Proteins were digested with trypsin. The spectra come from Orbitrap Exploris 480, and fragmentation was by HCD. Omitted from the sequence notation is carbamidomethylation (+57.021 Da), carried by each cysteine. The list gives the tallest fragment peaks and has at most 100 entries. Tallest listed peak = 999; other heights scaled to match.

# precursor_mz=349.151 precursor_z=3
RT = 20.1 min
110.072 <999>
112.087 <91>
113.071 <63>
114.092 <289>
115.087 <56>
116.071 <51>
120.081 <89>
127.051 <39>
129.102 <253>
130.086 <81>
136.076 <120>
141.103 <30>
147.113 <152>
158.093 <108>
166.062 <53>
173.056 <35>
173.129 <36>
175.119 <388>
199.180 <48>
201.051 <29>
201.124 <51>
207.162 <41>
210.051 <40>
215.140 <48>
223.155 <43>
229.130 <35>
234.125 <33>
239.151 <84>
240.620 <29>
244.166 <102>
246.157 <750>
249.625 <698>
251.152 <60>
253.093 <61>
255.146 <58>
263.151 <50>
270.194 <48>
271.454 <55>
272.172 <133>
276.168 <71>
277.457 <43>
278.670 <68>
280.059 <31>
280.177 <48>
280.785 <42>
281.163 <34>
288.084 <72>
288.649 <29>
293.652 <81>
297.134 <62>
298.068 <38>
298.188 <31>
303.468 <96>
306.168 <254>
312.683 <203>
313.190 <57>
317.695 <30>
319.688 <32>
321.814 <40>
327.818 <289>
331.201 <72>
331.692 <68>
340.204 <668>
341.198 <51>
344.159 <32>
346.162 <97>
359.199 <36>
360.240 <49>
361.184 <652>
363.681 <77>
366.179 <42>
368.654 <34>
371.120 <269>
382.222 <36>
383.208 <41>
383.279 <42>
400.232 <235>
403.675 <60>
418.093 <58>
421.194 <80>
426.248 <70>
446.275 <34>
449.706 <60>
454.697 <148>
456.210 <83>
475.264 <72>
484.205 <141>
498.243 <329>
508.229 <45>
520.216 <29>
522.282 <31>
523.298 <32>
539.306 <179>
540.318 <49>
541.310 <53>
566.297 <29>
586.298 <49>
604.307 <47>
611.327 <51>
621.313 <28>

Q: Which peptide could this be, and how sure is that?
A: M(ox)GDDLHDAR - almost certain

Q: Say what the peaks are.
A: 175.119 y1 | 246.157 y2 | 361.184 y3 | 498.243 y4 | 249.625 y4(2+) | 611.327 y5 | 306.168 y5(2+) | 363.681 y6(2+) | 421.194 y7(2+) | 449.706 y8(2+) | 158.093 y1-NH3 | 229.130 y2-NH3 | 344.159 y3-NH3 | 240.620 y4-H2O(2+) | 371.120 b4-CH4SO | 484.205 b5-CH4SO | 327.818 p-CH4SO(3+) | 173.056 GD internal | 223.155 LH-CO internal | 251.152 LH internal | 253.093 HD internal | 288.084 GDD internal | 366.179 DLH internal | 110.072 immonium H | 112.087 immonium R-NH3

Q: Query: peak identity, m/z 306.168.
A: What appears at m/z 306.168 is y5(2+), namely the last 5 residues (LHDAR), charge 2+.

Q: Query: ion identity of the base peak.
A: Identity of m/z 110.072: immonium H - the immonium ion of histidine.

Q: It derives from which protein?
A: Paramyosin (100174848, B3VTP0), residues 430 to 438.

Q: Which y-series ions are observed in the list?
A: y1, y2, y3, y4, y5, y6, y7 and y8.